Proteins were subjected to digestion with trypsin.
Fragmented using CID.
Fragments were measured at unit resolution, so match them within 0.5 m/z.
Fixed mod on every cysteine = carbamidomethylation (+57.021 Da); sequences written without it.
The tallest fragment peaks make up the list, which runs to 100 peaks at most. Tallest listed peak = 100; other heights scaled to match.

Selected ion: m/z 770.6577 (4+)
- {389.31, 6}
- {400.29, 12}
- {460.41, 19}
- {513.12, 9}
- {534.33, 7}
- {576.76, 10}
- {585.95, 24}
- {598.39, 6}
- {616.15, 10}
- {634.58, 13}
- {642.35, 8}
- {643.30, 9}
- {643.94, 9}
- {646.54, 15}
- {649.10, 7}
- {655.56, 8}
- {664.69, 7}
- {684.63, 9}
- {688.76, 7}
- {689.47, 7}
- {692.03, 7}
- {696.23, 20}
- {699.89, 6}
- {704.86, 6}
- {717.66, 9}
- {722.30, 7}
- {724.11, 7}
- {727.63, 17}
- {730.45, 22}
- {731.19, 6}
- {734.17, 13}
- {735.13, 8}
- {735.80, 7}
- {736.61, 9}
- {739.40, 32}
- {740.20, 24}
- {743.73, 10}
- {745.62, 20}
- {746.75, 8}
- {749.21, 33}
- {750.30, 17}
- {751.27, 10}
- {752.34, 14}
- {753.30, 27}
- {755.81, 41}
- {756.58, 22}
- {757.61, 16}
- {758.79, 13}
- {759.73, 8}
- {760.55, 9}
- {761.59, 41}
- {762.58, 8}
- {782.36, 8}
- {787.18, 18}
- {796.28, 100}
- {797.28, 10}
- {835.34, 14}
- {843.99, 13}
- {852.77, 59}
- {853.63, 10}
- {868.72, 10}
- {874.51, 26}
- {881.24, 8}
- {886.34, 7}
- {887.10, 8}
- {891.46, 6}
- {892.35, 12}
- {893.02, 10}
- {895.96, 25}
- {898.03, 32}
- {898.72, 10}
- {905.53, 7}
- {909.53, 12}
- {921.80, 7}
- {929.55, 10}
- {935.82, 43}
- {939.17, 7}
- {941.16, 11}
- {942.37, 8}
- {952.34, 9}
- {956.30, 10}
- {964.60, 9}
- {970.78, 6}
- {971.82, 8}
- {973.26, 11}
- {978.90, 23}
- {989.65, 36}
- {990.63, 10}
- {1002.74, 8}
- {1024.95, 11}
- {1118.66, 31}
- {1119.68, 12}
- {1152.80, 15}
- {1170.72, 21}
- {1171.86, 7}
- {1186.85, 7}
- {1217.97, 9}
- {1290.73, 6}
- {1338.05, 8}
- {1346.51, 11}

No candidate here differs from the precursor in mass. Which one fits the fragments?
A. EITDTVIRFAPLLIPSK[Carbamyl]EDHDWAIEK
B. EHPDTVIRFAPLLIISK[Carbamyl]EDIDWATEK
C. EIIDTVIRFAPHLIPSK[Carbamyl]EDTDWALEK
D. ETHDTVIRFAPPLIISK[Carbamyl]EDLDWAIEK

Answer: D
The counts of b and y ions that match are 17 for A, 11 for B, 15 for C and 23 for D.

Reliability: 90%
Labelled peaks: {"389.31": "y3", "460.41": "y4", "585.95": "b10^2", "634.58": "b11^2", "646.54": "y5", "739.40": "b13^2", "745.62": "y12^2", "761.59": "y6", "762.58": "y6 iso1", "787.18": "b14-H2O^2", "796.28": "b14^2", "852.77": "b15^2", "874.51": "y7", "887.10": "b16-H2O^2", "898.03": "b23^3 or y15-H2O^2", "935.82": "b24^3", "989.65": "y8", "990.63": "y8 iso1", "1118.66": "y9", "1119.68": "y9 iso1", "1170.72": "b10", "1171.86": "b10 iso1", "1217.97": "b21^2", "1346.51": "b23^2"}